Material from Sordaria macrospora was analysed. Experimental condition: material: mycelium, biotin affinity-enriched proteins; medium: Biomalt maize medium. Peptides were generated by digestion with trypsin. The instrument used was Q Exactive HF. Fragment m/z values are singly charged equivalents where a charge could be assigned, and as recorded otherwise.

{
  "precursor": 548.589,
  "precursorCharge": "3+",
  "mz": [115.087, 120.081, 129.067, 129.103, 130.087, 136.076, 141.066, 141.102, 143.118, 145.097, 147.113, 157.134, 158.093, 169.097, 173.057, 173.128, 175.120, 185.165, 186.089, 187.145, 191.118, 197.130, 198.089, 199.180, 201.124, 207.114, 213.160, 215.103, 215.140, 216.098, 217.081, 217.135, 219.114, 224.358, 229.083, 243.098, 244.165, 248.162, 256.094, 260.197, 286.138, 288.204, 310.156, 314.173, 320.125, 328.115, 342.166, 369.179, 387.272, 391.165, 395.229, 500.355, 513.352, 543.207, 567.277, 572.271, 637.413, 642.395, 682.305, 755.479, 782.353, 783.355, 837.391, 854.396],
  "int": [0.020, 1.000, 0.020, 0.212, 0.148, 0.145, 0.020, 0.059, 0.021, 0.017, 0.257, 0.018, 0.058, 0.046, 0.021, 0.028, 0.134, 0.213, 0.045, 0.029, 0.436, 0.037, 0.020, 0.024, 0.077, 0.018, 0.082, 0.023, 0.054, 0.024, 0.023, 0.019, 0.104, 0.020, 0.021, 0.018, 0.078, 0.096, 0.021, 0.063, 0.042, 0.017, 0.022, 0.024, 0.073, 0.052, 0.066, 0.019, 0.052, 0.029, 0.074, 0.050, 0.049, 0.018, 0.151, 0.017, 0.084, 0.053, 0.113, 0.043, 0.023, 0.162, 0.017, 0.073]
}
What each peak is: y1 +K (147.113), y2 +T (248.162), y3 +F (395.229), y5 +GD (567.277), y6 +D (682.305), y7 +T (783.355), y8 +A (854.396), b2 +AF (219.114), b4 +GD (391.165), y1-H2O (129.103), y1-NH3 (130.087), a2 (191.118), internal NA-CO (158.093), internal GD (173.057), internal NA (186.089), internal IT-CO (187.145), internal IT-H2O (197.130), internal TN-H2O (198.089), internal IT (215.140), internal TN (216.098), internal TD (217.081), internal FGD (320.125), immonium F (120.081)
First choice: AFGDITNAATDGDFTK
Reliability: 99%
Modifications: none | Formula: C71H106N18O27 | Calculated monoisotopic mass: 1642.7475 Da | Bond coverage: 9 of 15 | Protein: histidine kinase (SMACR_00616, A0A8S8ZHC5) | Protein positions: 649-664 | Stretches of unproven order: A1-F2, G3-D4, I5-A8, G12-D13